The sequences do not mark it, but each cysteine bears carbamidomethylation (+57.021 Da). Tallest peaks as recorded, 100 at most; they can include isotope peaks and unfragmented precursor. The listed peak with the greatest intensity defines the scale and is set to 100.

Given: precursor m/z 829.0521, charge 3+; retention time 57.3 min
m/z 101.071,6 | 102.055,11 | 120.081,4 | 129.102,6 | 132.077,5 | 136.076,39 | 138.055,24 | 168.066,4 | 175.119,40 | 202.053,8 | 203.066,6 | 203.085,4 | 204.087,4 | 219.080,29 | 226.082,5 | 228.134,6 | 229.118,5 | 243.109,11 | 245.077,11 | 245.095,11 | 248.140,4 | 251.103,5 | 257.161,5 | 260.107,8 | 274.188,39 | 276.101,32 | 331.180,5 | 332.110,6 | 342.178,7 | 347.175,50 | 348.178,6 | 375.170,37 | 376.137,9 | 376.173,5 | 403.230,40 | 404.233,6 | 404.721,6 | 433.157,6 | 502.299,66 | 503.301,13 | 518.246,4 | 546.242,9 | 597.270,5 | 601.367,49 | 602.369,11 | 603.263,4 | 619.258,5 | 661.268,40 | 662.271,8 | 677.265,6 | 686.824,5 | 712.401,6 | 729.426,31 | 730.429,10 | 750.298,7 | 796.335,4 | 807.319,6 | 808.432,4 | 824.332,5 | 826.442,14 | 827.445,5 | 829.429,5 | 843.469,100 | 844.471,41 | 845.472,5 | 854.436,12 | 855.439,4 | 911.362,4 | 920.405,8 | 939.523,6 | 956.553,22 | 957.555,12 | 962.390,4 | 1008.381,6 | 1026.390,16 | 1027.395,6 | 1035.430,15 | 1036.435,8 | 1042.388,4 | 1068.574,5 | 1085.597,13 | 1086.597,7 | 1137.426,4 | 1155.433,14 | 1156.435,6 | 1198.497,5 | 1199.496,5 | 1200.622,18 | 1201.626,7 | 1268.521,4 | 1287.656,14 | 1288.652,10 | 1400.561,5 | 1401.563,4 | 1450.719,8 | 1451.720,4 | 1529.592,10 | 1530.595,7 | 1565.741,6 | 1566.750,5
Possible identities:
* AM[Oxidation]GVPM[Oxidation]MGLDYSDEINQVVEVR: tentative
* AM[Oxidation]GVPMM[Oxidation]GLDYSDEINQVVEVR: tentative
The doubt is over which residue is modified.
Protein: Pregnancy zone protein (Pzp, Q61838); Residues: 719-740; Taxon: Mus musculus
Matched peaks (first sequence): y_1 175.12, y_2 274.19, y_3 403.23, y_4 502.30, y_5 601.37, y_6 729.43, y_7 843.47, y_8 956.55, y_9 1085.60, y_10 1200.62, y_11 1287.66, y_12 1450.72, y_13 1565.74, b_2 219.08, b_3 276.10, b_4 375.17, b_6 619.26, b_7 750.30, b_8 807.32, b_9 920.41, b_10 1035.43, b_11 1198.50, b_13 1400.56, b_14 1529.59, y_2-NH3 257.16, y_6-NH3 712.40, y_7-NH3 826.44, y_8-NH3 939.52, y_9-NH3 1068.57, a_4 347.18, int. SD 203.07, int. IN 228.13, int. LD 229.12, int. NQ 243.11, int. DE 245.08, int. PM[Oxidation] 245.10, int. YS 251.10, int. SDE 332.11, int. NQV 342.18, int. PM[Oxidation]M 376.14, int. PM[Oxidation]MG 433.16, int. PM[Oxidation]MGL 546.24, int. PM[Oxidation]MGLD 661.27, Q immonium 101.07, E immonium 102.06, Y immonium 136.08, a_4 13C 348.18, b_4 13C 376.17, y_3 13C 404.23, y_4 13C 503.30, y_5 13C 602.37, int. PM[Oxidation]MGLD 13C 662.27, y_6 13C 730.43, y_7-NH3 13C 827.45, y_7 13C 844.47, y_7 13C2 845.47, y_8 13C 957.56, b_10 13C 1036.44, y_9 13C 1086.60, b_11 13C 1199.50, y_10 13C 1201.63, y_11 13C 1288.65, b_13 13C 1401.56, y_12 13C 1451.72, b_14 13C 1530.60, y_13 13C 1566.75

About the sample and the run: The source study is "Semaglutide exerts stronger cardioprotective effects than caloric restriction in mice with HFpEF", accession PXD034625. Sampled organism(s): Mus musculus. Conditions of this sample: material: blood plasma. Enzyme: trypsin. Fragmentation used: HCD.